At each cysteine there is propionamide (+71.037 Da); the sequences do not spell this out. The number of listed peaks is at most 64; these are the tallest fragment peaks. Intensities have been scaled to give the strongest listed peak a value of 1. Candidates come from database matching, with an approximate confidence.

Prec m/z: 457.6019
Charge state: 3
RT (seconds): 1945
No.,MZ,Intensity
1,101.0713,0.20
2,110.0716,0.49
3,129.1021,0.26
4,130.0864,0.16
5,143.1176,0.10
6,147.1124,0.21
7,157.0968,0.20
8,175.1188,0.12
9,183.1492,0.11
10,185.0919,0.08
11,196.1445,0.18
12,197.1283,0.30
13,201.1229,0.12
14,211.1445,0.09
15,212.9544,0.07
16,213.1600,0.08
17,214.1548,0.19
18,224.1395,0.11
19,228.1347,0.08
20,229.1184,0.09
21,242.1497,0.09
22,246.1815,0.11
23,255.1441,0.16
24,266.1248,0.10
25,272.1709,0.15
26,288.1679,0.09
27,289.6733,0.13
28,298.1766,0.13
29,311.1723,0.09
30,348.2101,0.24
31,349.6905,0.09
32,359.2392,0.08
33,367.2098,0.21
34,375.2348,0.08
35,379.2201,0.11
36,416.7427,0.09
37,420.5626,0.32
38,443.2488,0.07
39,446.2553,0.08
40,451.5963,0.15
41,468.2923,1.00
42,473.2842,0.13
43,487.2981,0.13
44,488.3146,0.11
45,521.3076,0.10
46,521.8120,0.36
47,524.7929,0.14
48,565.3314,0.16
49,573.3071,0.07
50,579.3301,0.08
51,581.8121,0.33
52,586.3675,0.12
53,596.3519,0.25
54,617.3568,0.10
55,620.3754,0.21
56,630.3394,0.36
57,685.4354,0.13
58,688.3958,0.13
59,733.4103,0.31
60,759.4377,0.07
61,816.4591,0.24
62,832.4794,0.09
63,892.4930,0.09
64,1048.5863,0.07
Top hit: QLSPLVHQPVPR - secure
PTMs: none; Molecular formula: C62H103N19O16; Monoisotopic mass: 1369.7830 Da; Precursor mass error: +0.6 ppm; Share of listed intensity explained: 60%; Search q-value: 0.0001; From protein: Kinesin family member 13B (KIF13B, A0A3Q1NM85); Position in protein: 1613-1624; Protein's organism: Bos taurus; Observed mass: 1369.784 Da; Stretches of unproven order: Q1-L2, P9-V10
Assignments: y1 = 175.1188; y2 = 272.1709; y4 = 468.2923; y5 = 596.3519; y6 = 733.4103; y6^2+ = 367.2098; y7 = 832.4794; y7^2+ = 416.7427; y8^2+ = 473.2842; y9^2+ = 521.8120; y9^3+ = 348.2101; y10^2+ = 565.3314; b2 = 242.1497; y2-NH3 = 255.1441; y5-NH3 = 579.3301; b2-H2O = 224.1395; b3-H2O = 311.1723; b5-H2O = 521.3076; b6-H2O = 620.3754; b7-H2O^2+ = 379.2201; b8-H2O^2+ = 443.2488; a1 = 101.0713; a2 = 214.1548; precursor-H2O^3+ = 451.5963; internal-SP-CO = 157.0968; internal-PL-CO = 183.1492; internal-SP = 185.0919; internal-PV = 197.1283; internal-LS = 201.1229; internal-PL = 211.1445; internal-LV = 213.1600; internal-HQ = 266.1248; internal-LSP = 298.1766; Imm-H = 110.0716

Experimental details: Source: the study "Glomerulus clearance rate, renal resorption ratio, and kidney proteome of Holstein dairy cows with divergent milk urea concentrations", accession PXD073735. Organism of origin: Bos taurus. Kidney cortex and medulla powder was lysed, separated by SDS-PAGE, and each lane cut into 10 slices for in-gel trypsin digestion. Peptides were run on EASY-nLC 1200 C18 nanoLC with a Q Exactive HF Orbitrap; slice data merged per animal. Sample conditions: strain: German Holstein; material: kidney cortex and medulla; medium: total mixed ration, 15% crude protein. Protease for the digest: trypsin. What were the spectra measured on? Q Exactive HF.